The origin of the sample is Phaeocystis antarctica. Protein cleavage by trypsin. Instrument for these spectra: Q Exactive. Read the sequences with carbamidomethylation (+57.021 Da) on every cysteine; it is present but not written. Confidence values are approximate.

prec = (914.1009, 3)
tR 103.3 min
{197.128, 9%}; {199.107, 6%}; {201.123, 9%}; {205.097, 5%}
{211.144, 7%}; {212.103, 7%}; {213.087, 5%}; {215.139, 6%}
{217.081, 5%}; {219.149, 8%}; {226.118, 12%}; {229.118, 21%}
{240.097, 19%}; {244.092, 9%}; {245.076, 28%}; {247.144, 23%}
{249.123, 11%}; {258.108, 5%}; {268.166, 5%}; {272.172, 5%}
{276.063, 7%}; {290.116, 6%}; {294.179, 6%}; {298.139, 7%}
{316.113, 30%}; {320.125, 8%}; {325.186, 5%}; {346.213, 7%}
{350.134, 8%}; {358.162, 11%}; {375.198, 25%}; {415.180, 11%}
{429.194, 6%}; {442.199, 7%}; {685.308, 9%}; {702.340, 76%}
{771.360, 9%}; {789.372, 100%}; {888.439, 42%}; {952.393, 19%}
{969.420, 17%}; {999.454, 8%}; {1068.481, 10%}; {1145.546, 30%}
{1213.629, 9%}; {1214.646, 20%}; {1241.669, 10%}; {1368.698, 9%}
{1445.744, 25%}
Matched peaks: 375.198 [y3+ +NNK], 702.340 [y6+ +PTE], 789.372 [y7+ +S], 888.439 [y8+ +V], 1145.546 [y10+ +EQ], 205.097 [b2+ +GF], 320.125 [b3+ +D], 969.420 [b8+], 1068.481 [b9+ +V], 685.308 [y6-NH3+], 771.360 [y7-H2O+], 952.393 [b8-NH3+], 199.107 [internal PT], 201.123 [internal ID-CO], 217.081 [internal DE-CO], 229.118 [internal ID], 240.097 [internal EQ-H2O], 244.092 [internal DQ], 245.076 [internal DE], 258.108 [internal EQ], 316.113 [internal DEA], 358.162 [internal IDE], 415.180 [internal DEAV], 429.194 [internal IDEA]
Proposed peptide: GFDQFM(ox)NLVIDEAVEQVSPTENNK [90%]
Chemical formula: C118H182N30O43S
Intensity explained: 69%
Bonds covered: 9 of 23
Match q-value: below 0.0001
Protein match: Small nuclear ribonucleoprotein G (PANT1444_LOCUS10824, A0A7S0HIV5)
Protein's organism: Phaeocystis antarctica
Precursor neutral mass: 2739.281 Da